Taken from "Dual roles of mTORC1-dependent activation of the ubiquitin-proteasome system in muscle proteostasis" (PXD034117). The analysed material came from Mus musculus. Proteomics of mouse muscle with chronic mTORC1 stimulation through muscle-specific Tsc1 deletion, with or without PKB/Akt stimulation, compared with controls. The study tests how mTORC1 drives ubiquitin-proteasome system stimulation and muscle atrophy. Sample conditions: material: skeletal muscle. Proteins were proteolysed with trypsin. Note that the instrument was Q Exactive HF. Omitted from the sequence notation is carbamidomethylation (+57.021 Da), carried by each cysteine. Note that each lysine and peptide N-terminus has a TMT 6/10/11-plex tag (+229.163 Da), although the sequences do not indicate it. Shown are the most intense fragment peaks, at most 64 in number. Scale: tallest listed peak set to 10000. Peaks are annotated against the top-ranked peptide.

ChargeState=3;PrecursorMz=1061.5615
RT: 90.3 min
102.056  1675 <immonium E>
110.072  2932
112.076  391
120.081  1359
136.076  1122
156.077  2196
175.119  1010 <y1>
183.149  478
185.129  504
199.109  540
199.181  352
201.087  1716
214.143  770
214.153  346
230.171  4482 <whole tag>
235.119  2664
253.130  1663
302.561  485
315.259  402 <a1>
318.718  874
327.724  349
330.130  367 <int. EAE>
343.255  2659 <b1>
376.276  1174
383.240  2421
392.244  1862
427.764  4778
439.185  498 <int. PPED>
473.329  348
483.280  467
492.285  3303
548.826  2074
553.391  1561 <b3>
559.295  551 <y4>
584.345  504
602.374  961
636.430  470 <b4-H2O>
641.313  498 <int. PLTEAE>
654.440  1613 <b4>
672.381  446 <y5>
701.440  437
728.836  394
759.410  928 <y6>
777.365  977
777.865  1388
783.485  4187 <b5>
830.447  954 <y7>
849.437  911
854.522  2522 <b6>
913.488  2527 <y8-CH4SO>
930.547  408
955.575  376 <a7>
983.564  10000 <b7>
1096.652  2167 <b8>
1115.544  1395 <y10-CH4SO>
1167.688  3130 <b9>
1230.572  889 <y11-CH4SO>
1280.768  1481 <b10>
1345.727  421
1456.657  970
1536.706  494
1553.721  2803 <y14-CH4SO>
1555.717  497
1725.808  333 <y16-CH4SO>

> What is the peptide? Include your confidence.
LPLTEAELALIATPPEDSDM[+15.9949]ASLQQQR - near certain

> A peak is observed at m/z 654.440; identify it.
Peak m/z 654.440 -> b4: the first 4 residues (LPLT), charge 1+.